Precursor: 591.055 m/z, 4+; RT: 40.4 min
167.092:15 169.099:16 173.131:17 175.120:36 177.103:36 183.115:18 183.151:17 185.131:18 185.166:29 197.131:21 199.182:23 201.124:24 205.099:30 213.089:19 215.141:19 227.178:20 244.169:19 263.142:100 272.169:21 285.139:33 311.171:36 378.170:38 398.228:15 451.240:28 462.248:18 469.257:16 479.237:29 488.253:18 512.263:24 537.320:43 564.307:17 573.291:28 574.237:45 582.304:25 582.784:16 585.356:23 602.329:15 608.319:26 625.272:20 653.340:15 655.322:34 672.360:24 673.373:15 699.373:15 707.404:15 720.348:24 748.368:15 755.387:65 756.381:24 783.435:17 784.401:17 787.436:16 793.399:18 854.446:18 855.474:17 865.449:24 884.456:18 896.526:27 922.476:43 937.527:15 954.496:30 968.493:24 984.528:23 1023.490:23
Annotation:
469.257 → y5
655.322 → y7 +GE
865.449 → y9 +PL
922.476 → y10 +G
699.373 → y14^2
479.237 → b4
720.348 → b7 +PGS
884.456 → y18-H2O^2
Match: GQH(cam)VPGSPFQFTVGPLGEGGAHK (less likely) / (cam)-GQHVPGSPFQFTVGPLGEGGAHK (less likely)
The fragments leave the site open.

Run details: Sample organism: Homo sapiens. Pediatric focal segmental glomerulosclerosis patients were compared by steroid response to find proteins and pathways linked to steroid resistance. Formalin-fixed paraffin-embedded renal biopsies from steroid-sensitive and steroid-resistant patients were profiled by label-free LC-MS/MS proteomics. Recorded for this sample: material: kidney biopsy, formalin-fixed paraffin-embedded; clinical group: focal segmental glomerulosclerosis (children). Proteins were cut into peptides with trypsin. Recorded with HCD fragmentation (instrument: Q Exactive HF).